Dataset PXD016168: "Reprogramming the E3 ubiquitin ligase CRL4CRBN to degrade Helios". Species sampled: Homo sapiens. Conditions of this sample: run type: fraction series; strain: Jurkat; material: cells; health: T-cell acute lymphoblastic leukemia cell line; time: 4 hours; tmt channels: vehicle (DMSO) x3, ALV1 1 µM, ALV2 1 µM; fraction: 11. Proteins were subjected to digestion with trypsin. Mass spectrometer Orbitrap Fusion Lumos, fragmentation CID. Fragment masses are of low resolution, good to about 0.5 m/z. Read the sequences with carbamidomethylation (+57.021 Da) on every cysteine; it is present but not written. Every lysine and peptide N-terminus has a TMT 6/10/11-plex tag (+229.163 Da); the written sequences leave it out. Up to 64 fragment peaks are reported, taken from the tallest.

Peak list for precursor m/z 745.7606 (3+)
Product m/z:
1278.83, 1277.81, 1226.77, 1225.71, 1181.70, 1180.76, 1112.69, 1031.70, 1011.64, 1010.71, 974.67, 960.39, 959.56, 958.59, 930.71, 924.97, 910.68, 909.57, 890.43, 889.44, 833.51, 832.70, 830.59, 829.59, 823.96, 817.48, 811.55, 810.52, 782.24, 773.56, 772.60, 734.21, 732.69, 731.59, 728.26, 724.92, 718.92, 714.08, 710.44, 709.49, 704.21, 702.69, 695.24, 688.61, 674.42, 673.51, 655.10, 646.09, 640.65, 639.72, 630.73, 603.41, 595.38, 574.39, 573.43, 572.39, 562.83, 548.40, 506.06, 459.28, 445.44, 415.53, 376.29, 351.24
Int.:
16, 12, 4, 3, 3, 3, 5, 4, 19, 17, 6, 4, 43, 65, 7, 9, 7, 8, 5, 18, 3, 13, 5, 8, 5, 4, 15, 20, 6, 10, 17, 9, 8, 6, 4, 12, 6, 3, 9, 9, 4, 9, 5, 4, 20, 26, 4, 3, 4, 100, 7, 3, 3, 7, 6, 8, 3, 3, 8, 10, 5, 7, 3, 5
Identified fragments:
| m/z | ion |
|---|---|
| 639.72 | y12 2+ |
| 958.59 | b8 |
| 959.56 | b8 M+1 |
| 673.51 | b5 |
| 810.52 | y7 |
| 889.44 | b16 2+ |
| 1010.71 | y9 |
| 772.60 | b6 |
| 832.70 | b15 2+ |
| 1277.81 | y12 |
| 773.56 | b6 M+1 |
| 459.28 | y4 |
| 709.49 | y6 |
| 924.97 | b17 2+ |
| 506.06 | y9 2+ |
| 909.57 | y8 |
| 732.69 | y14 2+ |
| 829.59 | b7 |
| 572.39 | y5 |
| 574.39 | b4 |
| 782.24 | y15 2+ |
| 830.59 | b7 M+1 |
| 1112.69 | b10 |
| 1225.71 | b11 |
| 1180.76 | y11 |
Assignment: VSSAVVGEPGITVTHLAVNR
ID confidence: confident, 99%
PTMs: only the fixed ones | Source protein: Transketolase (TKT, P29401) | Protein's organism: Homo sapiens